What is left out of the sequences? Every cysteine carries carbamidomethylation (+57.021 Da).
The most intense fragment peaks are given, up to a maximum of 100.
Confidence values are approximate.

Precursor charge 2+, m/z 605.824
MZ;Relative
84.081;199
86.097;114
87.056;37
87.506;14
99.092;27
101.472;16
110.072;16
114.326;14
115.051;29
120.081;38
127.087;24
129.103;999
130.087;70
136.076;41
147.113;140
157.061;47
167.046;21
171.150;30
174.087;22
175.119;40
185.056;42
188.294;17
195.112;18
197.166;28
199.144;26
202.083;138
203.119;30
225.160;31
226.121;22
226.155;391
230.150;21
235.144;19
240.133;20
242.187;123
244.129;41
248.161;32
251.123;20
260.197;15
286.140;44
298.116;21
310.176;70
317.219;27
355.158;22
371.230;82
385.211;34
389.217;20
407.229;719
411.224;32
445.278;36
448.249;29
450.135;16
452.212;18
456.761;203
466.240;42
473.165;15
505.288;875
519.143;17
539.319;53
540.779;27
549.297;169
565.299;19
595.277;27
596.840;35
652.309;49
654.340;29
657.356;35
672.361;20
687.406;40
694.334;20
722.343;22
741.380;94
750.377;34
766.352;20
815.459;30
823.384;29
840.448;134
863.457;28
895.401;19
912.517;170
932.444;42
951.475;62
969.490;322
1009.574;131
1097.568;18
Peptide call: SNPPQEIQGLK
Confidence: high
Competing matches: n/a
Modifications: none | Chemical formula: C52H87N15O18 | Theoretical neutral mass: 1209.6354 Da | Matched intensity: 48% | Measured neutral mass: 1209.633 Da | Order not shown by the fragments: S1-N2, E6-I7
Peak annotations: 84.081 -> imm. K-NH3; 86.097 -> imm. L/I; 87.056 -> imm. N; 129.103 -> y(1)-H2O; 130.087 -> y(1)-NH3; 147.113 -> y(1); 174.087 -> a(2); 185.056 -> b(2)-NH3; 202.083 -> b(2); 260.197 -> y(2); 317.219 -> y(3); 445.278 -> y(4); 448.249 -> y(8)-NH3^2; 452.212 -> internal PPQE; 456.761 -> y(8)^2; 505.288 -> y(9)^2; 565.299 -> internal PPQEI; 687.406 -> y(6); 815.459 -> y(7); 912.517 -> y(8); 1009.574 -> y(9)
Probable second peptide in the scan: LKEVSDKYTK (2+, m/z 605.84): 242.187 -> b(2); 248.161 -> y(2); 371.230 -> b(3); 411.224 -> y(3); 539.319 -> y(4); 672.361 -> b(6); 741.380 -> y(6); 840.448 -> y(7); 969.490 -> y(8)

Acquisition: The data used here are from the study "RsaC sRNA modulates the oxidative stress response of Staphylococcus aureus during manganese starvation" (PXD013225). Organism of origin: Staphylococcus aureus. Recorded for this sample: material: cytoplasmic proteins; method: label-free nanoLC-MS/MS. Cleaved with trypsin.